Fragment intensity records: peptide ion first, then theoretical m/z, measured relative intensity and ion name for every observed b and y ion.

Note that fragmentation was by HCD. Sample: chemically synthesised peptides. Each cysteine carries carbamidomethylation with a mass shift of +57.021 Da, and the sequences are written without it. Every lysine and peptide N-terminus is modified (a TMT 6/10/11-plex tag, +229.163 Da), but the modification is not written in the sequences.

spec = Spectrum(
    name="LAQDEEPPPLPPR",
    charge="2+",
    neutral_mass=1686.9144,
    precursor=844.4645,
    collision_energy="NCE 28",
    mz=[773.467, 915.462, 657.377, 343.254, 369.224, 1031.552, 414.291, 786.419, 1345.675, 902.509, 1319.704, 542.350, 1012.515, 1146.579, 676.414, 1274.638, 175.119, 579.361, 272.172],
    ab=[100, 72, 34, 25, 21, 20, 15, 15, 12, 9, 9, 8, 6, 6, 5, 5, 3, 3, 2],
    assignment=["y7", "b6", "b4", "b1", "y3", "y9", "b2", "b5", "y12", "y8", "b10", "b3", "b7", "y10", "y6", "y11", "y1", "y5", "y2"]
)

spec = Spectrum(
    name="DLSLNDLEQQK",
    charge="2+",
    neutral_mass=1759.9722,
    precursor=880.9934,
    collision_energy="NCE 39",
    mz=[345.197, 376.276, 887.467, 545.313, 458.281, 504.334, 632.393, 874.520, 658.397, 772.440, 761.435, 1129.594, 1000.551, 1103.589, 989.547, 1257.652, 1216.673, 1303.706, 1416.790],
    ab=[100, 43, 38, 35, 29, 20, 16, 12, 11, 9, 8, 8, 7, 5, 4, 3, 2, 2, 1],
    assignment=["b1", "y1", "b6", "b3", "b2", "y2", "y3", "y5", "b4", "b5", "y4", "b8", "b7", "y7", "y6", "b9", "y8", "y9", "y10"]
)

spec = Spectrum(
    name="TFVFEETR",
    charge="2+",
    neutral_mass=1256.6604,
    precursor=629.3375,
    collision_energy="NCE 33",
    mz=[276.167, 982.508, 853.466, 577.355, 175.119, 724.423, 927.457, 478.286, 331.218, 405.209, 780.389, 681.320, 1083.556, 534.252],
    ab=[100, 51, 43, 38, 27, 24, 22, 19, 18, 16, 12, 11, 11, 3],
    assignment=["y2", "b6", "b5", "b3", "y1", "b4", "y7", "b2", "b1", "y3", "y6", "y5", "b7", "y4"]
)

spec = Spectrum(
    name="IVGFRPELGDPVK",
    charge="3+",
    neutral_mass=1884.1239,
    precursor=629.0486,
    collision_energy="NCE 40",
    mz=[572.397, 657.374, 376.276, 343.254, 499.344, 401.760, 442.323, 1313.741, 475.344, 514.808, 646.413, 744.445, 1083.625, 771.946, 857.529, 286.702, 599.861, 687.424, 705.901, 722.411, 755.435, 802.514, 1386.794, 986.572, 1028.609],
    ab=[100, 85, 39, 21, 12, 11, 11, 11, 10, 9, 9, 8, 8, 7, 5, 4, 3, 3, 3, 3, 2, 2, 2, 1, 1],
    assignment=["y3", "b10^2", "y1", "b1", "b3", "b5^2", "b2", "b10", "y2", "b7^2", "b4", "y5", "y8", "y12^2", "y6", "y3^2", "b9^2", "y4", "b11^2", "y11^2", "b12^2", "b5", "y10", "y7", "b7"]
)

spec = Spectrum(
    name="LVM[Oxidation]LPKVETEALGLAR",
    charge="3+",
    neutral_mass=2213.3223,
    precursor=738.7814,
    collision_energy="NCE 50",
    mz=[343.254, 175.119, 442.323, 600.383, 830.473, 1058.584, 959.516, 416.262, 729.425, 246.156, 529.346, 589.358, 756.951, 702.442, 1512.895, 359.240, 578.880, 708.425],
    ab=[100, 67, 62, 31, 23, 15, 13, 12, 12, 9, 8, 8, 7, 4, 4, 3, 2, 1],
    assignment=["b1", "y1", "b2", "y6", "y8", "y10", "y9", "y4", "y7", "y2", "y5", "b3", "y12^2", "b4", "y12", "y3", "b6^2", "y11^2"]
)

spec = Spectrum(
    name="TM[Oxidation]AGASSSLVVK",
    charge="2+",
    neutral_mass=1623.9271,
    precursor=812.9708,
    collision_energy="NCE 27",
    mz=[376.276, 475.344, 331.218, 574.413, 1249.666, 948.593, 1150.598, 549.290, 1076.651, 478.253, 677.349, 861.561, 764.381, 774.529, 1051.529, 1147.688, 606.312, 687.497, 938.445, 1019.630, 851.413],
    ab=[100, 53, 36, 27, 23, 20, 19, 18, 18, 17, 16, 16, 14, 14, 12, 11, 9, 8, 7, 7, 5],
    assignment=["y1", "y2", "b1", "y3", "b11", "y7", "b10", "b3", "y9", "b2", "b5", "y6", "b6", "y5", "b9", "y10", "b4", "y4", "b8", "y8", "b7"]
)

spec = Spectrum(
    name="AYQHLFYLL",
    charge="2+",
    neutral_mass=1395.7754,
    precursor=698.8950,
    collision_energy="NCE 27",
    mz=[576.806, 495.274, 421.740, 633.348, 365.198, 729.388, 842.472, 592.329, 245.186, 989.541, 408.249, 555.318, 1152.604, 464.271],
    ab=[100, 78, 53, 37, 30, 12, 11, 8, 6, 6, 5, 3, 2, 1],
    assignment=["b7^2", "b6^2", "b5^2", "b8^2", "b4^2", "b4", "b5", "b3", "y2", "b6", "y3", "y4", "b7", "b2"]
)

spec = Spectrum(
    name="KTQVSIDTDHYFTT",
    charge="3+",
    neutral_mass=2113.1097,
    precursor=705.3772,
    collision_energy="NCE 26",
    mz=[723.914, 792.443, 615.877, 873.975, 221.113, 458.305, 408.771, 501.821, 368.182, 531.245, 558.363, 668.304, 884.378, 947.509, 1446.820],
    ab=[100, 50, 23, 9, 8, 6, 5, 5, 3, 3, 3, 3, 3, 2, 2],
    assignment=["b9^2", "b10^2", "b7^2", "b11^2", "y2", "b4^2", "b3^2", "b5^2", "y3", "y4", "b6^2", "y5", "y7", "b12^2", "b9"]
)

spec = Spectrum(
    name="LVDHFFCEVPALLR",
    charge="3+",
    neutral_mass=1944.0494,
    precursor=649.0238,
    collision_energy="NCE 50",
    mz=[557.350, 343.254, 175.119, 442.323, 347.708, 694.409, 569.377, 668.445, 472.324, 288.203, 401.287, 421.242, 957.519, 797.488, 1104.587],
    ab=[100, 25, 19, 15, 14, 12, 10, 4, 3, 2, 2, 2, 2, 1, 1],
    assignment=["b3", "b1", "y1", "b2", "b4^2", "b4", "y5", "y6", "y4", "y2", "y3", "b5^2", "y8", "y7", "y9"]
)